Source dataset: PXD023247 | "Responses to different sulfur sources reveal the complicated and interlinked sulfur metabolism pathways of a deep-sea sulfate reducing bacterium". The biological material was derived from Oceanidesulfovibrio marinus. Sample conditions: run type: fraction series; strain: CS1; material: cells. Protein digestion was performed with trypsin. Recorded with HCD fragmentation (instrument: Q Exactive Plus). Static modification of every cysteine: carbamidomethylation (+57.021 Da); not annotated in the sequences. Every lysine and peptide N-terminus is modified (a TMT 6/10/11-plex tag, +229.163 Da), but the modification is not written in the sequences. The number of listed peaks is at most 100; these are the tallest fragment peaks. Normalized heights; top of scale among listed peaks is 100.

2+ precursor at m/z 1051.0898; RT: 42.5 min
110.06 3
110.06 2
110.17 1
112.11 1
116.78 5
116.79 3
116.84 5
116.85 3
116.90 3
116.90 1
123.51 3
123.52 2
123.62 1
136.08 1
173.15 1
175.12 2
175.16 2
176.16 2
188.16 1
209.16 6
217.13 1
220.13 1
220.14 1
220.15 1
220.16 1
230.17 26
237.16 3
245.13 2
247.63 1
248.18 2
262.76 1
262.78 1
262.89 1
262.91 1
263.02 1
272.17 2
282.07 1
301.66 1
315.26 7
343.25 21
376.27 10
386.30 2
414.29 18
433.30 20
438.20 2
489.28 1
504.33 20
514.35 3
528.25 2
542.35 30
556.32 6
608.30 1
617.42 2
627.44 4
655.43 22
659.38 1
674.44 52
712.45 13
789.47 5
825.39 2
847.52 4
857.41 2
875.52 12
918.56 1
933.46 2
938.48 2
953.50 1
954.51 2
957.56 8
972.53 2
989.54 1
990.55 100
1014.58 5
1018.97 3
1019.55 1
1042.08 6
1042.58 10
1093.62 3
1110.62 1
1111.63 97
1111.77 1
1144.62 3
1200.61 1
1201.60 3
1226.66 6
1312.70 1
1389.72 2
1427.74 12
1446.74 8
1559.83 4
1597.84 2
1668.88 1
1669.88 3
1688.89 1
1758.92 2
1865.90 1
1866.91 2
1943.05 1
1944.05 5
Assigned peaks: 376.27 -> y(1) | 433.30 -> y(2) | 504.33 -> y(3) | 617.42 -> y(4) | 674.44 -> y(5) | 789.47 -> y(6) | 957.56 -> y(8) | 1014.58 -> y(9) | 1111.63 -> y(10) | 556.32 -> y(10)^2 | 1226.66 -> y(11) | 1389.72 -> y(12) | 1446.74 -> y(13) | 1559.83 -> y(14) | 1758.92 -> y(16) | 343.25 -> b(1) | 414.29 -> b(2) | 542.35 -> b(3) | 655.43 -> b(4) | 712.45 -> b(5) | 875.52 -> b(6) | 990.55 -> b(7) | 1144.62 -> b(9) | 1312.70 -> b(11) | 1427.74 -> b(12) | 1597.84 -> b(14) | 1668.88 -> b(15) | 1093.62 -> y(10)-18 | 1669.88 -> y(15)-18 | 972.53 -> b(7)-18 | 315.26 -> a(1) | 386.30 -> a(2) | 514.35 -> a(3) | 627.44 -> a(4) | 847.52 -> a(6) | 1042.08 -> p-18^2 | 438.20 -> internal-PGPAD | 136.08 -> immonium Y | 230.17 -> intact tag | 1042.58 -> p-18^2 M+1
Likeliest peptide: LAQLGYDPGPADGIAGK
Posterior probability: 0.99
Calculated mass: 2100.1621 Da | Precursor error: +1.4 ppm | Cleavages seen: 15 of 16 | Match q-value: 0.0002